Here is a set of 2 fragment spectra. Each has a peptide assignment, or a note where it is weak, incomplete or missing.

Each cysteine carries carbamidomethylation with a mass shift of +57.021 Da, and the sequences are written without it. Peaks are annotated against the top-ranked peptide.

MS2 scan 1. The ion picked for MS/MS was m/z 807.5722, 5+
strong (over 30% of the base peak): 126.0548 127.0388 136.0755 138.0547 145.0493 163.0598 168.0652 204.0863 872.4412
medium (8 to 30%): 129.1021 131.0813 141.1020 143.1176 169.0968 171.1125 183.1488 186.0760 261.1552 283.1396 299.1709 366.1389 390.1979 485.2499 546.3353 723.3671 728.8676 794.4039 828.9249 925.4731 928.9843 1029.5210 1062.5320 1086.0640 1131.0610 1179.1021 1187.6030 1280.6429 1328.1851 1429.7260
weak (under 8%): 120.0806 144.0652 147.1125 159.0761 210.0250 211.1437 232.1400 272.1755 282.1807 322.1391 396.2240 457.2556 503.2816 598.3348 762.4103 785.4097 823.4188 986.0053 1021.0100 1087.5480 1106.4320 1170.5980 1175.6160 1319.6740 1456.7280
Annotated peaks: -
Top candidate: no reliable match

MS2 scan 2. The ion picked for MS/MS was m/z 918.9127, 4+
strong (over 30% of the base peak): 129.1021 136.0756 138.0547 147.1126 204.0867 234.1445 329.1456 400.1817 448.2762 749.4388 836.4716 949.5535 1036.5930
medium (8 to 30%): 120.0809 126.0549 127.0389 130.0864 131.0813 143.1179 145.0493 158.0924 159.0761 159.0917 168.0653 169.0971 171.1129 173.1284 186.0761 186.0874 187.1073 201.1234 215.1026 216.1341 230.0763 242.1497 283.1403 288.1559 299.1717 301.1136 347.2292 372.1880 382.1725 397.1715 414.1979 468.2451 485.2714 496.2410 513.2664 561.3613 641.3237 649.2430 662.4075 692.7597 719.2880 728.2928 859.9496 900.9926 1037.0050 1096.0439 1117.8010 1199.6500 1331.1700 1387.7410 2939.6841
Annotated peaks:
mz,ion
147.1126,y1 +K
448.2762,y4 +SLT
662.4075,y6 +LT
1036.5930,y9 +IFN
1199.6500,y10 +Y
836.4716,b7
949.5535,b8 +L
129.1021,y1-H2O
130.0864,y1-NH3
169.0971,b2-NH3
138.0547,ox HexNAc fragment
168.0653,ox HexNAc-2H2O
186.0761,ox HexNAc-H2O
204.0867,ox HexNAc
513.2664,Y2+Fuc⁴⁺
749.4388,Y0²⁺
143.1179,int. GL-CO
171.1129,int. GL
173.1284,int. SL-CO
201.1234,int. SL
120.0809,Imm-F
136.0756,Imm-Y
Top candidate: KGLYIFNLTSLTK carrying about 2175 Da of N-glycan of unsettled composition - 0.90

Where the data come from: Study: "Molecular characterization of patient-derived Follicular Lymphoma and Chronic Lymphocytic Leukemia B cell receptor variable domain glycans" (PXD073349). The sample is from Homo sapiens. The study characterises N-glycans occupying variable domain glycosylation sites of B cell receptors from patient-derived follicular lymphoma tumours, with chronic lymphocytic leukemia B cell clones as comparators. Immunoglobulins (IgG and IgM BCRs) were separated on gels and bands were digested and analysed by glycopeptide LC-MS; molecular dynamics relates glycan processing to site accessibility. Recorded for this sample: material: B cell receptor immunoglobulin (gel band); isotype: IgM. Protease used: trypsin. Run on Orbitrap Exploris 480.